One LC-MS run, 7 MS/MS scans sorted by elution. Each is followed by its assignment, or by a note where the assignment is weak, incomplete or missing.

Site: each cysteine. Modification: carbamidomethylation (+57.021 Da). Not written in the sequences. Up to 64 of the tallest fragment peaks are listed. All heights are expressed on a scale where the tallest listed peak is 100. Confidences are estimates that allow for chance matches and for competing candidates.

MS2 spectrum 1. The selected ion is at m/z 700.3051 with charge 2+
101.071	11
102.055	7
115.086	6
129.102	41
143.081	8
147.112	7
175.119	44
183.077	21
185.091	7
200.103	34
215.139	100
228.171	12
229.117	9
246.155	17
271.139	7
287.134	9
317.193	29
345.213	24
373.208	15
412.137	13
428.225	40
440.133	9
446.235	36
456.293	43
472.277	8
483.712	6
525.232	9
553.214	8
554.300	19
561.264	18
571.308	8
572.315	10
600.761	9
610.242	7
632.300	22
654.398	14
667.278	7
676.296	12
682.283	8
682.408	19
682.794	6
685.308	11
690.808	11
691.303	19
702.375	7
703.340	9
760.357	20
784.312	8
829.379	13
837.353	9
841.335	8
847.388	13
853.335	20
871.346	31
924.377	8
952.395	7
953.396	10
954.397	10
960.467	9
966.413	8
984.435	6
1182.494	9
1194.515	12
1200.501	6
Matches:
* AQSELSGAADEAAR plus an aluminium ion in place of three protons (+23.958 Da), site not determined (confidence 90%)
Precursor neutral mass: 1398.596 Da
Peak assignments: 101.071 (imm(Q)); 102.055 (imm(E)); 175.119 (y1); 183.077 (b2-NH3); 200.103 (b2); 246.155 (y2); 287.134 (b3); 317.193 (y3); 412.137 (a4); 428.225 (y4-H2O); 440.133 (b4); 446.235 (y4); 553.214 (b5); 561.264 (y5); 600.761 (y12^2+); 632.300 (y6); 691.303 (precursor-H2O^2+); 703.340 (y7); 760.357 (y8); 829.379 (y9-H2O); 847.388 (y9); 960.467 (y10); 1182.494 (y12-H2O); 1200.501 (y12)

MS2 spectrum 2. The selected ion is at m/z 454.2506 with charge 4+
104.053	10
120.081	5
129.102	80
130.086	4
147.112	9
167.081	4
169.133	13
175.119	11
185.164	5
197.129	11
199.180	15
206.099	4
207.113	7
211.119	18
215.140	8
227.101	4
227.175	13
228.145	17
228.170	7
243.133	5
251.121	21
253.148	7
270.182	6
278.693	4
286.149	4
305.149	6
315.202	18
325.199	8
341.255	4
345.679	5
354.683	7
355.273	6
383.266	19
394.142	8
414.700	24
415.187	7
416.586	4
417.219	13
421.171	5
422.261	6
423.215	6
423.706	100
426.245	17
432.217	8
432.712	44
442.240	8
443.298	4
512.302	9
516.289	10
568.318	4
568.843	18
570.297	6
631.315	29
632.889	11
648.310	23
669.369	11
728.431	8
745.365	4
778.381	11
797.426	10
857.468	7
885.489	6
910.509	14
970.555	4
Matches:
* ARPEPN(-17.03)PVIEGDLKPAK (confidence 70%)
Precursor neutral mass: 1812.973 Da
Peak assignments: 129.102 (y1-H2O); 130.086 (y1-NH3); 147.112 (y1); 211.119 (b2-NH3); 228.145 (b2); 270.182 (y5-NH3^2+); 278.693 (y5^2+); 315.202 (y3); 325.199 (b3); 443.298 (y4); 648.310 (b6); 728.431 (y7); 745.365 (b7); 857.468 (y8); 970.555 (y9)

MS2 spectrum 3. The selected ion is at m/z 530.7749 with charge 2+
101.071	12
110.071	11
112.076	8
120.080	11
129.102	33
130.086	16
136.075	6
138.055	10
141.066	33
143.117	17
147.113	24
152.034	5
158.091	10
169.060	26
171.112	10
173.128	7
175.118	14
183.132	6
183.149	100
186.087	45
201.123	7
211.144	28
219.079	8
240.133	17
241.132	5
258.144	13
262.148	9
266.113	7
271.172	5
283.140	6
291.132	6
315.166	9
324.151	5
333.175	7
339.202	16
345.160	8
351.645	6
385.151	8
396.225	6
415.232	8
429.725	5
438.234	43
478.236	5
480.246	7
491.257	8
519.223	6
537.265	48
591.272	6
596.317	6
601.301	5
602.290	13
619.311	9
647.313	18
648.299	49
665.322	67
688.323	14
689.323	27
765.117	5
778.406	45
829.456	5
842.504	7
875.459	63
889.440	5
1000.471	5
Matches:
* ANPIQGFS(+27.99)AK (confidence 90%)
Chemical formula: C47H73N13O15
Intensity explained: 67%
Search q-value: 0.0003
Precursor neutral mass: 1059.535 Da
Order not shown by the fragments: A1-N2, S8-A9
Peak assignments: 101.071 (imm(Q)); 120.080 (imm(F)); 129.102 (y1-H2O); 130.086 (y1-NH3); 147.113 (y1); 158.091 (a2); 169.060 (b2-NH3); 183.149 (internal PI-CO); 186.087 (b2); 201.123 (y2-NH3); 211.144 (internal PI); 266.113 (b3-NH3); 283.140 (b3); 315.166 (y3-H2O); 333.175 (y3); 339.202 (internal PIQ); 396.225 (b4); 429.725 (y8-NH3^2+); 438.234 (y8^2+); 480.246 (y4); 537.265 (y5); 647.313 (y6-H2O); 648.299 (y6-NH3); 665.322 (y6); 778.406 (y7); 875.459 (y8)

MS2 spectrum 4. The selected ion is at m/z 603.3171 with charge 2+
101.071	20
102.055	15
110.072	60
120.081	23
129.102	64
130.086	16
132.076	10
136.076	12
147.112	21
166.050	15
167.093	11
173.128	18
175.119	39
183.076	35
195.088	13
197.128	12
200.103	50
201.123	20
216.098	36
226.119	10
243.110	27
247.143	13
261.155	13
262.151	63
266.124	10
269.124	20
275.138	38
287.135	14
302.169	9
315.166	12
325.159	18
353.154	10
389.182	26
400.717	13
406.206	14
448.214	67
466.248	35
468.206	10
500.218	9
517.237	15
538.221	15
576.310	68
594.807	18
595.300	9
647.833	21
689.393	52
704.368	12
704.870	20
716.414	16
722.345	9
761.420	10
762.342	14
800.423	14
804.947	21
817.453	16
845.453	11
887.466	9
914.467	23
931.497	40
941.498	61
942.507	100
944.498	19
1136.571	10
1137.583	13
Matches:
* (+27.99)-FVNQLKGESR (confidence 65%)
Precursor neutral mass: 1204.620 Da
Peak assignments: 101.071 (imm(Q)); 102.055 (imm(E)); 120.081 (imm(F)); 175.119 (y1); 247.143 (a2); 262.151 (y2); 275.138 (b2); 315.166 (internal KGE); 389.182 (b3); 400.717 (y7-NH3^2+); 448.214 (y4); 466.248 (y8^2+); 500.218 (b4-NH3); 517.237 (b4); 576.310 (y5); 594.807 (precursor-NH3^2+); 689.393 (y6); 800.423 (y7-NH3); 817.453 (y7); 914.467 (y8-NH3); 931.497 (y8)

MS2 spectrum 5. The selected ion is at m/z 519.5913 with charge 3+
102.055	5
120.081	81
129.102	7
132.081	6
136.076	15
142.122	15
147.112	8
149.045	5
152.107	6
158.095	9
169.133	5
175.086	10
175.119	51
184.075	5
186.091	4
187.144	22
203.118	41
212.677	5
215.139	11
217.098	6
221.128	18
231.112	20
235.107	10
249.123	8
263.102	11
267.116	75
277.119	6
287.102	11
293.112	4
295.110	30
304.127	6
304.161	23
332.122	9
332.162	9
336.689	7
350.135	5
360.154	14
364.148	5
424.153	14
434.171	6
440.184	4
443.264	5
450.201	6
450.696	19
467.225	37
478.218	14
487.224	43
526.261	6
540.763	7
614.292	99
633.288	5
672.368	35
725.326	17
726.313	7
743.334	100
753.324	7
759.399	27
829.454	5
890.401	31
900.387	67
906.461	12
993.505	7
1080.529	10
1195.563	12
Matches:
* LTFDSSFSPNT(+27.99)GKK (confidence 80%)
* LTFDSSFSPNTGK(+27.99)K (confidence 5%)
Precursor neutral mass: 1555.752 Da
Peak assignments for the leading candidate: 120.081 (imm(F)); 129.102 (y1-H2O); 147.112 (y1); 187.144 (a2); 215.139 (b2); 332.122 (internal FDS-H2O); 332.162 (internal FSP); 336.689 (y6^2+); 350.135 (internal FDS); 364.148 (internal TFD); 443.264 (y4-H2O); 526.261 (internal PNT(+27.99)GK); 540.763 (y10^2+); 633.288 (b6-H2O); 672.368 (y6); 759.399 (y7); 906.461 (y8); 993.505 (y9); 1080.529 (y10); 1195.563 (y11)

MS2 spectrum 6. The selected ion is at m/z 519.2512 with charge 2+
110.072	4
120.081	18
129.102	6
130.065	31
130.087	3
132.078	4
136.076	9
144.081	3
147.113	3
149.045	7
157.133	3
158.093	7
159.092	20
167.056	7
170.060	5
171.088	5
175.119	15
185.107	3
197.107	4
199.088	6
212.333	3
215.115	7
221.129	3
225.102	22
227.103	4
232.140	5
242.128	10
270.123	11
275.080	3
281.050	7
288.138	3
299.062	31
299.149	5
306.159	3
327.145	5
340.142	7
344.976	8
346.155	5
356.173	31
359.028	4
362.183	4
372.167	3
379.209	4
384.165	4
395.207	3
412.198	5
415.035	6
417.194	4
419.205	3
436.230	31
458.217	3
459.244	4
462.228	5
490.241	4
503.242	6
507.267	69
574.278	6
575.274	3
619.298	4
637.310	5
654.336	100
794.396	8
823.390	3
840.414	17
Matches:
* GGT(-18.01)WFAGFGR (confidence 90%)
Chemical formula: C50H64N14O11
Intensity explained: 60%
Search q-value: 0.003
Precursor neutral mass: 1036.488 Da
Order not shown by the fragments: none
Peak assignments: 120.081 (imm(F)); 158.093 (y1-NH3); 159.092 (imm(W)); 175.119 (y1); 215.115 (y2-NH3); 232.140 (y2); 242.128 (internal T(-18.01)W-CO); 270.123 (internal T(-18.01)W); 327.145 (internal GT(-18.01)W); 356.173 (a4); 362.183 (y3-NH3); 379.209 (y3); 384.165 (b4); 412.198 (y7-NH3^2+); 417.194 (internal T(-18.01)WF); 419.205 (y4-NH3); 436.230 (y4); 462.228 (y8^2+); 490.241 (y5-NH3); 507.267 (y5); 637.310 (y6-NH3); 654.336 (y6); 823.390 (y7-NH3); 840.414 (y7)

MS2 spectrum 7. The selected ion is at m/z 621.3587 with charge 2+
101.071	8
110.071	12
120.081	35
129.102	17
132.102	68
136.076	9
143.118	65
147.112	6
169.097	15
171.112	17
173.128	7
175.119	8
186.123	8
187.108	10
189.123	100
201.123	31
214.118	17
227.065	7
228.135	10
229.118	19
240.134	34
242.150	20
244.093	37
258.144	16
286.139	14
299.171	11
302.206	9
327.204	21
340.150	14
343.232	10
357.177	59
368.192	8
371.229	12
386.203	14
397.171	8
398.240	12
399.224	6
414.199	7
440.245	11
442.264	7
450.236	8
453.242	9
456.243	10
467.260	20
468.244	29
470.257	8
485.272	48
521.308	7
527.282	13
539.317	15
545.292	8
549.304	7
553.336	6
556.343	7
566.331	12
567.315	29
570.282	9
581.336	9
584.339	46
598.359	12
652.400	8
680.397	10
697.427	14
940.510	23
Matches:
* VSALNVLQDLGL (confidence 99%)
Chemical formula: C55H96N14O18
Intensity explained: 73%
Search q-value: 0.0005
Precursor neutral mass: 1240.703 Da
Order not shown by the fragments: V1-S2, Q8-D9
Peak assignments: 101.071 (imm(Q)); 132.102 (y1); 169.097 (b2-H2O); 171.112 (y2-H2O); 186.123 (internal NV-CO); 187.108 (b2); 189.123 (y2); 201.123 (internal DL-CO); 214.118 (internal NV); 228.135 (internal LN); 229.118 (internal DL); 240.134 (b3-H2O); 242.150 (internal LQ); 244.093 (internal QD); 258.144 (b3); 286.139 (internal DLG); 299.171 (internal ALN); 302.206 (y3); 327.204 (internal LNV); 343.232 (a4); 357.177 (internal LQD); 371.229 (b4); 386.203 (internal SALN); 398.240 (internal ALNV); 399.224 (y4-H2O); 414.199 (internal QDLG); 456.243 (internal VLQD); 467.260 (b5-H2O); 468.244 (b5-NH3); 485.272 (b5); 527.282 (y5-H2O); 545.292 (y5); 556.343 (a6); 566.331 (b6-H2O); 567.315 (b6-NH3); 584.339 (b6); 680.397 (b7-NH3); 697.427 (b7); 940.510 (b9)

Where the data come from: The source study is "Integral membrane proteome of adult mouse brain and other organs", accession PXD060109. Biological source: Mus musculus. Sample conditions: genotype: wild type; material: heart; extract: integral membrane fraction (carbonate-extracted); time: adult. Digest: trypsin.